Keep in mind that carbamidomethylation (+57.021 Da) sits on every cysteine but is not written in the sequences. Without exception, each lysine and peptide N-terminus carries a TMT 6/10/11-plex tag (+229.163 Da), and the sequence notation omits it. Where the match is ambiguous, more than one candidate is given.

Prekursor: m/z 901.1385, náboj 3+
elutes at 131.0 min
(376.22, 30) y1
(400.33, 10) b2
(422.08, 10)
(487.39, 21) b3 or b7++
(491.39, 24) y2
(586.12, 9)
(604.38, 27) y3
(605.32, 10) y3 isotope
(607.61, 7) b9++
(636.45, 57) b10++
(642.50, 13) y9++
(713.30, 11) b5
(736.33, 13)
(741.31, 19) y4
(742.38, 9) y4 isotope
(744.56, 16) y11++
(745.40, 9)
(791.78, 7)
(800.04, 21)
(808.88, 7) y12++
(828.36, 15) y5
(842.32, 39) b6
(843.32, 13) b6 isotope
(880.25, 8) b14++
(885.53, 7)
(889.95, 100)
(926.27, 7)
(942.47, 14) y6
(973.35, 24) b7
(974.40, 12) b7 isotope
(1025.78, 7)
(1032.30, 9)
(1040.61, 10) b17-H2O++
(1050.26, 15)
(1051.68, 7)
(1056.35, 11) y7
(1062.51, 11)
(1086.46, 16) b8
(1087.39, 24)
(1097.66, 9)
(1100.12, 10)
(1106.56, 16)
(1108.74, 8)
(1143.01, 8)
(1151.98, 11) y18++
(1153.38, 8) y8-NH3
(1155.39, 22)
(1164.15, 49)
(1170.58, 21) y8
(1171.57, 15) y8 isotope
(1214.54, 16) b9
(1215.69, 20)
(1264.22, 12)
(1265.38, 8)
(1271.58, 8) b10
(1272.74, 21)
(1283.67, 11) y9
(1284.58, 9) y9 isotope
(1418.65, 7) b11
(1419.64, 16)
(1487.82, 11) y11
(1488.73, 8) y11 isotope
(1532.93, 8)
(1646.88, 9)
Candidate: AVSPEEMLQGFLNNNSHLDK 0.99
Molecular formula: C112[13C]8H191N29[15N]2O37S; Precursor mass error: -0.4 ppm; Intensity explained: 54%; Protein: Serine hydrolase-like protein (Serhl, Q9EPB5); Organism: Mus musculus; Observed mass: 2700.394 Da; Residues whose order the peaks leave open: A1-V2, S3-E5

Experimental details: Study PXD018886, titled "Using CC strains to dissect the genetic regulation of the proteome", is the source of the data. Organism: Mus musculus. Liver proteomes from male and female mice of 58 Collaborative Cross inbred strains were profiled to study genetic and sex regulation of protein abundance and map protein QTLs. Samples were multiplexed in twelve TMT11plex sets with a pooled reference channel, each fractionated before LC-MS/MS. Conditions of this sample: material: liver; strain: Collaborative Cross inbred strains (mixed); mixed: 10 Collaborative Cross mice of both sexes plus pooled reference channel. Cleaved with trypsin. Instrument = Orbitrap Fusion Lumos; fragmentation = CID. Fragment m/z values are accurate only to about 0.5.